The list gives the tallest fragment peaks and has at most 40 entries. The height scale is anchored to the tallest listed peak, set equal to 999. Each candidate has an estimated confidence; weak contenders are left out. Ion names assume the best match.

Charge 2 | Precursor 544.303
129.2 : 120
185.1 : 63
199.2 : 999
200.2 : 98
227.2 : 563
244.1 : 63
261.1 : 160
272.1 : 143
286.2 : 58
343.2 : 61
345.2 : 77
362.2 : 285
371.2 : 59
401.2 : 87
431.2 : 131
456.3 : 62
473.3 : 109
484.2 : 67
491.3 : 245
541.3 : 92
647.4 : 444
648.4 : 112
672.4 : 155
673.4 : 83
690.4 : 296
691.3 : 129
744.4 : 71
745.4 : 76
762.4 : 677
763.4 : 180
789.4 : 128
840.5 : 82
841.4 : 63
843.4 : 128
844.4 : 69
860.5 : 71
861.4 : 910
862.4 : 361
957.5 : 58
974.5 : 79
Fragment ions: y2 +NK (261.1), y3 +T (362.2), y4 +E (491.3), y6 +GV (647.4), y7 +D (762.4), y8 +V (861.4), y8++ (431.2), y9 +L (974.5), b2 +LL (227.2), y1-H2O (129.2), y2-NH3 (244.1), y3-NH3 (345.2), y4-H2O (473.3), y7-H2O (744.4), y7-NH3 (745.4), y8-H2O (843.4), y9-NH3 (957.5), a2 (199.2), y6 iso1 (648.4), y7 iso1 (763.4), y8 iso1 (862.4)
Putative peptide: LLVDGVETNK
Confidence: 99%
Elemental formula: C47H82N12O17
Monoisotopic mass: 1086.5921 Da
Explained intensity: 76%
Backbone bonds with an ion: 7 of 9
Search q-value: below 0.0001
Organism: Trichodesmium erythraeum
Precursor neutral mass: 1086.591 Da

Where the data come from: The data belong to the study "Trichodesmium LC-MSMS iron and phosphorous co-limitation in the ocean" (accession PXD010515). Species sampled: Trichodesmium erythraeum IMS101. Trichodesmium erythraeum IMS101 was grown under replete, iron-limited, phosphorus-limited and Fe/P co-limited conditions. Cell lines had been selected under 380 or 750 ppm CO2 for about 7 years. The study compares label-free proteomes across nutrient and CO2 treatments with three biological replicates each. The sample: strain: IMS101. Peptides were generated by digestion with trypsin. Spectra from Orbitrap Fusion. The fragment scans are low resolution (about ±0.5 m/z).